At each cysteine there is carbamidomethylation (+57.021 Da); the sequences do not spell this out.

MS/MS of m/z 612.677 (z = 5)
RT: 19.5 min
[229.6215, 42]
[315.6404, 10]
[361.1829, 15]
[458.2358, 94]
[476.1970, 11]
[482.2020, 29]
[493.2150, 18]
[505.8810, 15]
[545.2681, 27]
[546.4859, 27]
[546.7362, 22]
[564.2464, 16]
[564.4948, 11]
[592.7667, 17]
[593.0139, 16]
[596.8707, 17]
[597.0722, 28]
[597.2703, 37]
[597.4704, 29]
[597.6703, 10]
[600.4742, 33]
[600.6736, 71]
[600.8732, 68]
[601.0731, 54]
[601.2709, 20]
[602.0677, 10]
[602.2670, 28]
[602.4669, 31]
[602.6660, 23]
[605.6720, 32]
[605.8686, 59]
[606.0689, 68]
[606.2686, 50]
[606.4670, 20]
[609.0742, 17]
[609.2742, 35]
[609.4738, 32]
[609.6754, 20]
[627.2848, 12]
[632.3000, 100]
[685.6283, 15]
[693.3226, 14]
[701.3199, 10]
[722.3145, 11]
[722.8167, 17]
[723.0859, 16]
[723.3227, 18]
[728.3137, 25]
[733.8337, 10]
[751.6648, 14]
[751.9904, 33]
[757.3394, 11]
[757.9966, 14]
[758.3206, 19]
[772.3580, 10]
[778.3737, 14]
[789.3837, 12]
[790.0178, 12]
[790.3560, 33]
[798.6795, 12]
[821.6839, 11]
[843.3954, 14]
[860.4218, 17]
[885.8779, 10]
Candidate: QSGTHHTESSSHGQAVSSHEQAR(+0.98)SSPGER (low)
Ions assigned: 229.62 y(4)++ | 315.64 b(6)-H2O++ | 361.18 y(3)+ | 458.24 y(4)+ | 482.20 internal-SHEQ | 493.22 b(5)-H2O+ | 545.27 y(5)+ | 609.07 precursor-H2O^5 | 609.27 precursor-NH3^5 | 609.47 precursor-NH3^5 M+1 | 609.68 precursor-NH3^5 M+2 | 632.30 y(6)+ | 758.32 b(15)-NH3++ | 772.36 y(7)-NH3+ | 789.38 y(7)+ | 843.40 y(8)-NH3+ | 860.42 y(8)+

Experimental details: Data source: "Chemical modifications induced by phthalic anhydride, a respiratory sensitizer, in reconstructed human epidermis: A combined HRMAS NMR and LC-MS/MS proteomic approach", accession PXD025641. Sample species: Homo sapiens. Sample details: material: reconstructed human epidermis. enzyme=trypsin. MS instrument: Q Exactive HF.